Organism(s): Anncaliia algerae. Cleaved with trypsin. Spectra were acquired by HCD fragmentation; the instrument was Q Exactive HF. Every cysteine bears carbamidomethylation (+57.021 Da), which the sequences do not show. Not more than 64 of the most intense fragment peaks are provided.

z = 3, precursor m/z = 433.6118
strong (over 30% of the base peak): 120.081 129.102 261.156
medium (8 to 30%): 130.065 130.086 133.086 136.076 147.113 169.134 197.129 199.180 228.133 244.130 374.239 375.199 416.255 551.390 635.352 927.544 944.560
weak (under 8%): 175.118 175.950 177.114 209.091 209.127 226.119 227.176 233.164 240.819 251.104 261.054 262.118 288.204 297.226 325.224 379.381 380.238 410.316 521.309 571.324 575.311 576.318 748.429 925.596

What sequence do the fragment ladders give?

A neutral mass of 1297.814 Da follows from the precursor at m/z 433.6118 with charge 3+.

y ions in order from the C-terminus, measured from water plus a proton (19.018):
y1 147.113: +128.095 = K
y2 261.156: +114.043 = N
y3 374.239: +113.083 = L/I
y4 521.309: +147.070 = F
y5 635.352: +114.043 = N
y6 748.429: +113.077 = L/I
y8 944.560: +196.131 = tentatively P + V, order unknown
End of the y ladder to MH+: 354.26 = a stretch that the mass alone does not identify

For the b series, read from the N-terminus and start from a proton (1.007):
b2 227.176: +226.169 = maybe L/I + L/I
b 551.390: +324.214 = a stretch that the mass alone does not identify
b 925.596: +374.206 = a stretch that the mass alone does not identify
Interval from the last b ion to the full peptide (MH+ less H2O): 355.21 = a stretch that the mass alone does not identify

The complement of y 944.560 lies 128.09 from b 227.176: K

Together the steps give (226.169 Da)K(196.131 Da)LNFLNK, with each open stretch written as its mass. Any L could be I.

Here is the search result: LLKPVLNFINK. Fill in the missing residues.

LL weighs 226.168, for the gap of 226.169.
PV weighs 196.121, for the gap of 196.131.
Whole peptide: calculated 1297.812 Da, measured 1297.814.

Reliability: 0.99
Matched peaks: immonium F at 120.081, y1-18 at 129.102, y1-17 at 130.086, y1 at 147.113, b3-18^2+ at 169.134, internal PV at 197.129, a2 at 199.180, b2 at 227.176, internal LN at 228.133, y2-17 at 244.130, y2 at 261.156, internal NF at 262.118, internal KPV at 325.224, y3 at 374.239, y4 at 521.309, b5 at 551.390, internal PVLNF at 571.324, y5 at 635.352, y6 at 748.429, b8 at 925.596, y8 at 944.560